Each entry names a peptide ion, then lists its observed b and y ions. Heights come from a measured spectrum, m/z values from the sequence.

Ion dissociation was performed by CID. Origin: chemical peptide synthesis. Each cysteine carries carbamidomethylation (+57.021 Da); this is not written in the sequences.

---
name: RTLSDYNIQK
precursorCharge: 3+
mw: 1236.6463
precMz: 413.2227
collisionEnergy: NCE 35
peak_list:
  138.089: 0.7  # y2++
  147.113: 37.1  # y1
  186.124: 4.2  # b3++
  194.631: 3.1  # y3++
  229.640: 7.8  # b4++
  251.653: 4.8  # y4++
  258.156: 14.4  # b2
  275.171: 12.7  # y2
  287.153: 10.5  # b5++
  333.184: 18.4  # y5++
  368.685: 45.1  # b6++
  371.240: 44.0  # b3
  388.255: 29.3  # y3
  390.698: 43.4  # y6++
  425.706: 17.3  # b7++
  434.214: 10.6  # y7++
  458.272: 19.8  # b4
  482.248: 42.7  # b8++
  490.756: 10.3  # y8++
  502.298: 52.6  # y4
  541.280: 5.4  # y9++
  546.278: 100.0  # b9++
  573.299: 42.1  # b5
  665.362: 12.1  # y5
  736.362: 4.3  # b6
  780.389: 4.8  # y6
  850.405: 5.6  # b7
  867.421: 0.9  # y7
  963.489: 0.8  # b8

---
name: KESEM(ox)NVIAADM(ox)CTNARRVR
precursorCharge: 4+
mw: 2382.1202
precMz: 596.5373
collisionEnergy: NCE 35
peak_list:
  173.092: 0.1  # b3++
  175.119: 0.4  # y1
  196.135: 0.1  # y4+++
  219.814: 0.1  # y5+++
  257.828: 1.3  # y6+++
  258.145: 1.3  # b2
  274.187: 0.2  # y2
  293.698: 0.2  # y4++
  311.131: 1.0  # b5++
  329.217: 0.6  # y5++
  345.177: 2.1  # b3
  368.153: 4.6  # b6++
  386.238: 3.0  # y6++
  393.866: 3.7  # y9+++
  417.687: 12.3  # b7++
  430.288: 0.8  # y3
  432.208: 1.5  # y10+++
  436.762: 1.4  # y7++
  455.887: 5.4  # y11+++
  474.219: 3.8  # b4
  474.229: 3.8  # b8++
  479.566: 13.9  # y12+++
  509.747: 3.8  # b9++
  517.261: 13.9  # y13+++
  545.266: 2.3  # b10++
  550.284: 2.4  # y14+++
  586.390: 5.1  # y4
  588.298: 6.5  # y15+++
  590.295: 9.8  # y9++
  621.255: 3.3  # b5
  637.310: 2.1  # y16+++
  647.809: 13.5  # y10++
  651.954: 2.2  # b17+++
  657.427: 0.5  # y5
  676.297: 0.8  # b12++
  680.324: 0.6  # y17+++
  683.327: 29.5  # y11++
  703.987: 0.7  # b18+++
  709.335: 13.1  # y18+++
  718.846: 100.0  # y12++
  735.298: 17.6  # b6
  737.010: 3.3  # b19+++
  752.349: 20.9  # y19+++
  756.312: 0.8  # b13++
  771.470: 2.0  # y6
  775.388: 76.2  # y13++
  806.836: 1.1  # b14++
  824.922: 1.2  # y14++
  834.366: 17.8  # b7
  872.517: 0.3  # y7
  881.944: 1.5  # y15++
  899.376: 0.2  # b16++
  947.450: 3.4  # b8
  955.461: 0.6  # y16++
  977.427: 0.2  # b17++
  1018.487: 0.9  # b9
  1032.548: 0.1  # y8
  1055.477: 0.1  # b18++
  1063.499: 0.7  # y18++
  1089.525: 0.3  # b10
  1128.020: 0.1  # y19++

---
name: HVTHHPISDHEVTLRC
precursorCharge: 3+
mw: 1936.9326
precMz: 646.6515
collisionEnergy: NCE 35
peak_list:
  237.135: 10.9  # b2
  238.124: 1.1  # b4++
  275.144: 2.9  # y4++
  324.679: 1.8  # y5++
  335.150: 2.0  # y2
  338.182: 8.7  # b3
  355.180: 1.2  # b6++
  389.200: 0.7  # y6++
  411.722: 1.7  # b7++
  448.234: 3.3  # y3
  455.238: 1.2  # b8++
  457.729: 23.1  # y7++
  475.241: 8.3  # b4
  512.752: 13.3  # b9++
  515.243: 34.9  # y8++
  549.281: 23.4  # y4
  558.759: 45.7  # y9++
  581.281: 25.2  # b10++
  612.300: 31.8  # b5
  615.301: 29.1  # y10++
  648.350: 0.8  # y5
  663.827: 46.2  # y11++
  695.337: 6.3  # b12++
  709.353: 2.5  # b6
  732.357: 32.9  # y12++
  777.392: 12.2  # y6
  800.886: 15.7  # y13++
  802.402: 10.4  # b14++
  822.437: 5.7  # b7
  851.410: 100.0  # y14++
  880.453: 6.4  # b15++
  900.944: 5.2  # y15++
  909.469: 2.2  # b8
  914.451: 13.9  # y7
  1024.496: 7.1  # b9
  1029.478: 2.3  # y8
  1116.510: 15.2  # y9
  1326.647: 9.8  # y11
  1389.666: 0.5  # b12
  1463.706: 0.9  # y12

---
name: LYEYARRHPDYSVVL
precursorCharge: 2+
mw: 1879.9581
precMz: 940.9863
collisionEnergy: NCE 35
peak_list:
  277.155: 0.2  # b2
  330.239: 0.2  # y3
  406.197: 0.4  # b3
  417.271: 0.1  # y4
  465.240: 0.2  # y8++
  476.754: 1.1  # b7++
  543.291: 0.2  # y9++
  545.283: 1.9  # b8++
  580.334: 0.4  # y5
  593.809: 1.0  # b9++
  621.341: 1.6  # y10++
  640.298: 1.1  # b5
  651.323: 100.0  # b10++
  656.860: 0.1  # y11++
  695.361: 1.2  # y6
  732.855: 1.9  # b11++
  738.391: 13.3  # y12++
  776.371: 3.2  # b12++
  792.414: 4.4  # y7
  796.399: 5.3  # b6
  802.913: 3.5  # y13++
  825.905: 7.0  # b13++
  875.439: 13.6  # b14++
  884.444: 28.9  # y14++
  929.473: 2.0  # y8
  952.500: 4.2  # b7
  1085.574: 3.0  # y9
  1089.559: 2.4  # b8
  1186.612: 0.2  # b9
  1241.675: 0.2  # y10
  1301.639: 0.9  # b10
  1464.702: 0.1  # b11

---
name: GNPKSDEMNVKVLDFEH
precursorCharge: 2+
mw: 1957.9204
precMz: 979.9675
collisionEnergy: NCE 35
peak_list:
  285.119: 0.2  # y2
  397.219: 2.4  # b4
  432.188: 14.8  # y3
  484.251: 6.3  # b5
  487.206: 0.2  # b9++
  547.215: 9.7  # y4
  550.790: 0.5  # y9++
  599.278: 7.7  # b6
  616.311: 0.5  # y10++
  650.322: 2.1  # b12++
  660.299: 20.8  # y5
  706.864: 6.4  # b13++
  728.321: 9.3  # b7
  738.345: 1.8  # y12++
  759.367: 16.3  # y6
  764.377: 3.0  # b14++
  781.861: 3.4  # y13++
  837.911: 6.0  # b15++
  845.909: 6.8  # y14++
  859.361: 6.7  # b8
  887.462: 36.6  # y7
  894.435: 100.0  # y15++
  902.433: 40.6  # b16++
  951.457: 4.3  # y16++
  986.531: 2.5  # y8
  1072.473: 16.2  # b10
  1100.573: 12.2  # y9
  1200.568: 11.0  # b11
  1231.614: 13.3  # y10
  1299.636: 14.5  # b12
  1360.657: 18.8  # y11
  1412.720: 16.5  # b13
  1475.683: 11.9  # y12
  1527.747: 26.1  # b14
  1562.716: 16.6  # y13
  1674.816: 7.4  # b15
  1690.811: 3.2  # y14
  1787.863: 1.7  # y15
  1803.858: 25.6  # b16

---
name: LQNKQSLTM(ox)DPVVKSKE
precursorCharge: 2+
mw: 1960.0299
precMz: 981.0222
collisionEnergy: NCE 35
peak_list:
  276.155: 0.1  # y2
  356.193: 1.1  # b3
  363.187: 5.1  # y3
  457.259: 0.5  # b8++
  484.288: 2.8  # b4
  491.282: 13.3  # y4
  530.776: 0.1  # b9++
  575.295: 0.2  # y10++
  588.290: 0.7  # b10++
  590.351: 8.7  # y5
  612.346: 9.0  # b5
  631.837: 0.4  # y11++
  675.353: 0.4  # y12++
  686.350: 0.7  # b12++
  689.419: 1.0  # y6
  699.378: 3.3  # b6
  735.885: 2.8  # b13++
  739.382: 0.6  # y13++
  786.472: 100.0  # y7
  799.932: 1.7  # b14++
  803.429: 3.5  # y14++
  812.462: 10.8  # b7
  843.448: 6.2  # b15++
  860.451: 10.3  # y15++
  901.499: 6.4  # y8
  907.496: 44.4  # b16++
  913.510: 4.2  # b8
  924.480: 0.5  # y16++
  1048.534: 3.4  # y9
  1060.546: 3.8  # b9
  1149.582: 10.2  # y10
  1175.573: 77.5  # b10
  1262.666: 4.3  # y11
  1272.625: 0.4  # b11
  1349.698: 11.3  # y12
  1371.694: 7.1  # b12
  1470.762: 12.6  # b13
  1477.757: 4.2  # y13
  1598.857: 5.5  # b14
  1605.852: 1.4  # y14
  1685.889: 0.7  # b15
  1719.895: 1.0  # y15

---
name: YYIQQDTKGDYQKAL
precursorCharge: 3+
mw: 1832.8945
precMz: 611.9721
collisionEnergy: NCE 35
peak_list:
  203.139: 0.6  # y2
  230.150: 0.2  # y4++
  311.682: 0.4  # y5++
  327.134: 13.5  # b2
  331.234: 0.9  # y3
  369.195: 0.1  # y6++
  397.706: 0.1  # y7++
  440.218: 2.6  # b3
  459.293: 1.0  # y4
  461.753: 1.4  # y8++
  512.277: 8.6  # y9++
  520.756: 0.3  # b8++
  549.267: 0.8  # b9++
  568.277: 6.7  # b4
  569.791: 3.8  # y10++
  622.356: 2.2  # y5
  633.820: 6.9  # y11++
  696.335: 1.2  # b5
  697.849: 21.7  # y12++
  737.383: 1.6  # y6
  752.341: 1.7  # b12++
  754.391: 100.0  # y13++
  794.404: 4.1  # y7
  811.362: 3.2  # b6
  816.389: 4.6  # b13++
  835.923: 6.3  # y14++
  851.907: 3.6  # b14++
  912.410: 1.1  # b7
  922.499: 0.2  # y8
  1023.547: 0.7  # y9
  1040.505: 0.2  # b8
  1097.526: 0.1  # b9
  1138.574: 0.2  # y10
  1212.553: 0.3  # b10
  1266.632: 0.2  # y11
  1375.616: 0.1  # b11
  1394.691: 0.1  # y12
  1503.675: 0.3  # b12

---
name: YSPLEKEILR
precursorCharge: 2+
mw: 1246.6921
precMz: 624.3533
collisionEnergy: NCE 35
peak_list:
  175.119: 0.1  # y1
  251.103: 1.3  # b2
  288.203: 0.9  # y2
  348.155: 0.2  # b3
  394.237: 0.4  # y6++
  401.287: 2.8  # y3
  424.213: 0.1  # b7++
  450.779: 2.1  # y7++
  461.239: 0.6  # b4
  480.755: 0.1  # b8++
  499.306: 100.0  # y8++
  530.330: 5.1  # y4
  537.297: 0.1  # b9++
  542.822: 10.8  # y9++
  590.282: 1.9  # b5
  658.425: 8.5  # y5
  718.377: 0.4  # b6
  787.467: 9.7  # y6
  847.420: 1.1  # b7
  900.551: 3.1  # y7
  960.504: 0.6  # b8
  997.604: 9.0  # y8
  1073.588: 1.1  # b9
  1084.636: 0.3  # y9

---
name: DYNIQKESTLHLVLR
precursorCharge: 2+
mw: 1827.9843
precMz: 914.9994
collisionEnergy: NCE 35
peak_list:
  279.098: 3.6  # b2
  288.203: 3.8  # y2
  387.271: 8.9  # y3
  393.140: 16.4  # b3
  446.214: 0.3  # b7++
  469.793: 0.3  # y8++
  489.730: 0.3  # b8++
  500.355: 12.9  # y4
  506.225: 11.7  # b4
  534.314: 0.3  # y9++
  540.254: 0.2  # b9++
  598.362: 4.4  # y10++
  634.283: 4.3  # b5
  637.414: 33.5  # y5
  662.391: 4.3  # y11++
  665.325: 1.3  # b11++
  718.933: 17.6  # y12++
  721.867: 1.3  # b12++
  750.498: 16.1  # y6
  762.378: 2.2  # b6
  771.402: 1.2  # b13++
  775.954: 25.2  # y13++
  827.944: 1.8  # b14++
  851.546: 17.5  # y7
  857.486: 100.0  # y14++
  891.421: 16.7  # b7
  938.578: 61.4  # y8
  978.453: 3.7  # b8
  1067.621: 89.5  # y9
  1079.500: 1.4  # b9
  1192.584: 4.3  # b10
  1195.716: 65.3  # y10
  1323.774: 45.9  # y11
  1329.643: 10.2  # b11
  1436.858: 4.0  # y12
  1442.727: 9.9  # b12
  1541.796: 8.4  # b13
  1550.901: 0.8  # y13
  1654.880: 7.9  # b14
  1713.965: 0.1  # y14

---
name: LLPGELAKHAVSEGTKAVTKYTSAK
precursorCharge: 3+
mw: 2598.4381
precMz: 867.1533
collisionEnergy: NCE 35
peak_list:
  285.150: 0.4  # y5++
  406.230: 0.9  # y4
  484.774: 0.6  # y9++
  510.292: 0.5  # b5
  569.293: 4.3  # y5
  623.376: 2.2  # b6
  627.856: 13.6  # y12++
  673.377: 2.5  # b13++
  692.378: 1.0  # y13++
  694.413: 6.7  # b7
  697.388: 2.2  # y6
  735.894: 5.6  # y14++
  752.412: 0.7  # b15++
  798.436: 7.8  # y7
  816.459: 12.1  # b16++
  820.946: 12.7  # y16++
  822.508: 9.7  # b8
  851.978: 6.8  # b17++
  889.476: 33.6  # y17++
  897.504: 8.8  # y8
  901.512: 6.1  # b18++
  953.523: 16.4  # y18++
  959.567: 0.5  # b9
  968.541: 13.1  # y9
  989.042: 16.3  # y19++
  1016.083: 2.5  # b20++
  1045.584: 9.4  # y20++
  1096.636: 1.9  # y10
  1097.615: 4.8  # b21++
  1110.105: 2.6  # y21++
  1129.673: 4.1  # b11
  1138.616: 11.8  # y22++
  1187.142: 100.0  # y23++
  1191.655: 2.0  # b23++
  1216.705: 6.8  # b12
  1227.174: 4.8  # b24++
  1243.684: 0.5  # y24++
  1254.705: 1.5  # y12
  1345.747: 2.8  # b13
  1470.780: 1.9  # y14
  1569.848: 1.0  # y15

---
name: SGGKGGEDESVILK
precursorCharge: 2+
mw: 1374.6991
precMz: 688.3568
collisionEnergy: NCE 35
peak_list:
  202.082: 0.3  # b3
  260.197: 13.2  # y2
  287.135: 0.1  # b7++
  330.177: 8.4  # b4
  373.281: 13.8  # y3
  387.199: 7.2  # b5
  402.229: 0.1  # y7++
  409.170: 0.3  # b9++
  444.220: 5.3  # b6
  452.686: 1.0  # b10++
  466.750: 0.2  # y8++
  472.349: 4.2  # y4
  495.261: 0.5  # y9++
  502.220: 3.5  # b11++
  523.772: 0.7  # y10++
  558.762: 4.5  # b12++
  559.381: 16.7  # y5
  573.263: 9.3  # b7
  587.819: 21.2  # y11++
  615.304: 2.5  # b13++
  616.330: 28.7  # y12++
  644.841: 10.3  # y13++
  803.451: 16.1  # y7
  817.332: 9.1  # b9
  904.364: 7.1  # b10
  932.494: 8.3  # y8
  989.515: 23.9  # y9
  1003.433: 36.2  # b11
  1046.536: 100.0  # y10
  1116.517: 45.2  # b12
  1174.631: 0.5  # y11
  1229.601: 23.9  # b13
  1231.653: 0.4  # y12

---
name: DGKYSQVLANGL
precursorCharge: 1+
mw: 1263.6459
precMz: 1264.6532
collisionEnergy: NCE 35
peak_list:
  374.203: 0.2  # y4
  464.214: 6.0  # b4
  487.287: 2.1  # y5
  551.246: 4.0  # b5
  586.356: 2.6  # y6
  679.305: 14.7  # b6
  714.414: 3.6  # y7
  778.373: 56.8  # b7
  801.446: 4.8  # y8
  891.457: 69.6  # b8
  962.494: 100.0  # b9
  964.510: 6.1  # y9
  1076.537: 67.3  # b10
  1092.605: 12.6  # y10
  1133.559: 30.7  # b11
  1149.626: 60.6  # y11

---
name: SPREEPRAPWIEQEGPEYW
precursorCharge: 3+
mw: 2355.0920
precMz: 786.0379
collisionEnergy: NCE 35
peak_list:
  300.143: 0.1  # b5++
  341.193: 0.2  # b3
  368.160: 9.7  # y2
  426.720: 1.3  # b7++
  462.238: 1.8  # b8++
  470.236: 0.3  # b4
  497.203: 0.2  # y3
  510.765: 0.4  # b9++
  594.256: 5.2  # y4
  599.278: 1.9  # b5
  603.804: 7.5  # b10++
  651.277: 7.9  # y5
  660.346: 17.3  # b11++
  696.331: 0.6  # b6
  724.868: 9.1  # b12++
  788.897: 0.8  # b13++
  852.432: 0.3  # b7
  853.418: 32.9  # b14++
  879.418: 1.7  # y14++
  881.929: 24.3  # b15++
  908.378: 3.7  # y7
  923.469: 0.4  # b8
  930.455: 1.1  # b16++
  994.977: 100.0  # b17++
  1008.460: 0.5  # y16++
  1020.522: 0.6  # b9
  1037.421: 4.2  # y8
  1076.508: 83.7  # b18++
  1086.511: 0.3  # y17++
  1150.505: 1.7  # y9
  1206.601: 0.1  # b10
  1319.686: 0.1  # b11
  1336.584: 0.1  # y10
  1433.637: 0.5  # y11
  1448.728: 0.1  # b12
  1504.674: 0.2  # y12

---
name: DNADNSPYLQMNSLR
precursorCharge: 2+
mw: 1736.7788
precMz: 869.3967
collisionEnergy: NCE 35
peak_list:
  288.203: 1.4  # y2
  301.114: 2.6  # b3
  375.235: 5.8  # y3
  416.141: 4.0  # b4
  431.234: 0.2  # y7++
  489.278: 16.8  # y4
  530.184: 5.9  # b5
  561.292: 1.9  # y9++
  604.808: 1.8  # y10++
  617.216: 24.5  # b6
  620.318: 38.3  # y5
  661.830: 1.4  # y11++
  714.269: 0.9  # b7
  719.343: 4.8  # y12++
  748.377: 44.8  # y6
  754.862: 13.6  # y13++
  811.883: 3.5  # y14++
  861.461: 24.5  # y7
  877.332: 0.9  # b8
  990.416: 10.9  # b9
  1024.524: 5.1  # y8
  1118.475: 11.5  # b10
  1121.577: 100.0  # y9
  1208.609: 26.2  # y10
  1249.515: 7.6  # b11
  1322.652: 12.4  # y11
  1363.558: 5.6  # b12
  1437.679: 7.7  # y12
  1450.590: 2.5  # b13
  1508.716: 1.0  # y13
  1563.674: 4.9  # b14
  1622.759: 0.1  # y14